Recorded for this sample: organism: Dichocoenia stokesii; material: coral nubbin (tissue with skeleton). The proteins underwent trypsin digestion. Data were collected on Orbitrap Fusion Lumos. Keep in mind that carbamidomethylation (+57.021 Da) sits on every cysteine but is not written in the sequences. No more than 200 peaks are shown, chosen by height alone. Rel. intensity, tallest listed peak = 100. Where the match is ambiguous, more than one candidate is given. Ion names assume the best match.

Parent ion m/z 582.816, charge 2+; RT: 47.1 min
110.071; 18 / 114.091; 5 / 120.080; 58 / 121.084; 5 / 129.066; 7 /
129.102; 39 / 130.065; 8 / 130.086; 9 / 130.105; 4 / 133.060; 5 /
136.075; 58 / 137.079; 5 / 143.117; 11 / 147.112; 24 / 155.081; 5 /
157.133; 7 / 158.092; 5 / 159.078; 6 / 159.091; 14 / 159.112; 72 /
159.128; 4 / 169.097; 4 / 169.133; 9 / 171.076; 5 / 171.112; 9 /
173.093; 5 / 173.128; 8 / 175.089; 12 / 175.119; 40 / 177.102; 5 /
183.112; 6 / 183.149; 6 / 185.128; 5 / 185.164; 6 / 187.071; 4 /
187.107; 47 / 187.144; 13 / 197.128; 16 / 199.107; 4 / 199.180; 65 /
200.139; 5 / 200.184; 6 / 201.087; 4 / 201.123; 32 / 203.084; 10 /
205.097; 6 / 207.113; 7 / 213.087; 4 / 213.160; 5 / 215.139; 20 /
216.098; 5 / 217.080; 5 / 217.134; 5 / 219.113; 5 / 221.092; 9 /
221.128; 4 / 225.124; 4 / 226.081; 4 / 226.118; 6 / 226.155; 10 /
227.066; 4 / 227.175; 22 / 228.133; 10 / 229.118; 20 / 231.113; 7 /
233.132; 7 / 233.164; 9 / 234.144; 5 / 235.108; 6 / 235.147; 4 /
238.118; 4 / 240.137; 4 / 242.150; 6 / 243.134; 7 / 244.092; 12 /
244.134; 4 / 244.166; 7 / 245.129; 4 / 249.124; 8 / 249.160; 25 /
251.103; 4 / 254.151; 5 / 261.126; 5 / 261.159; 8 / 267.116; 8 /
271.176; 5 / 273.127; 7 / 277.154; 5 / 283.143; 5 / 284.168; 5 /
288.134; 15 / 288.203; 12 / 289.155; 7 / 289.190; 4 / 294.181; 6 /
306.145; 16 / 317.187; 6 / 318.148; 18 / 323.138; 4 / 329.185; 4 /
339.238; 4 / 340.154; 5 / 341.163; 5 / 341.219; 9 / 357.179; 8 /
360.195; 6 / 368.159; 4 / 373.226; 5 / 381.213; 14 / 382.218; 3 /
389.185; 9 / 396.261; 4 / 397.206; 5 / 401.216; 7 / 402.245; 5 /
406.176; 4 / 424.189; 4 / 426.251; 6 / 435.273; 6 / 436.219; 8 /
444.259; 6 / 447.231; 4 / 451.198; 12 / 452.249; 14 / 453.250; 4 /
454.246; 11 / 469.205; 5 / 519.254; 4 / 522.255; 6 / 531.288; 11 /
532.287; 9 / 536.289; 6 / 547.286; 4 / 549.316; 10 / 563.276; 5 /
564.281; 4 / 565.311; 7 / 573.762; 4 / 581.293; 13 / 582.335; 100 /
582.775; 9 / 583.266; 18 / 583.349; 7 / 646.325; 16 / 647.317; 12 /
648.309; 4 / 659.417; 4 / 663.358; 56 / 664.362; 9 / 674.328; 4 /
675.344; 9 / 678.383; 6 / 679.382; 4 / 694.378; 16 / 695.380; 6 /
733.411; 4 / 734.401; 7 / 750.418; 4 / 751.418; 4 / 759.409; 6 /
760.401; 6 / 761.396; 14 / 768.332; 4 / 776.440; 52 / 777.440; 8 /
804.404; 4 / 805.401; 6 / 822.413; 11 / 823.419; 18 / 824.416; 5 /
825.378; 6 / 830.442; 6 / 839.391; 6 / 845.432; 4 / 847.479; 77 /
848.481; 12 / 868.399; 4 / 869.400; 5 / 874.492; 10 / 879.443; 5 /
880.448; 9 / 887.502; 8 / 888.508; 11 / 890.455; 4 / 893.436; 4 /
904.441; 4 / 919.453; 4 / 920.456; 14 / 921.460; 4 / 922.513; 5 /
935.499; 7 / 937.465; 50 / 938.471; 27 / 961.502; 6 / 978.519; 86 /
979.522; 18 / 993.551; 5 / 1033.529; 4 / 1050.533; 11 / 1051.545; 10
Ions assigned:
imm(F): 120.080
imm(F) M+1: 121.084
y1-NH3: 158.092
a2: 159.112
b2-H2O: 169.097
y1: 175.119
b2: 187.107
y2-NH3: 271.176
y2: 288.203
b3: 318.148
b4: 389.185
y3: 435.273
y4: 549.316
y5-NH3: 646.325
y5: 663.358
y5 M+1: 664.362
y6-NH3: 759.409
y6: 776.440
y6 M+1: 777.440
y7: 847.479
y7 M+1: 848.481
y8: 978.519
y8 M+1: 979.522
Sequence: SVMAINNFLR [0.99]
Mods: none; Bonds covered: 8 of 9; Precursor neutral mass: 1163.617 Da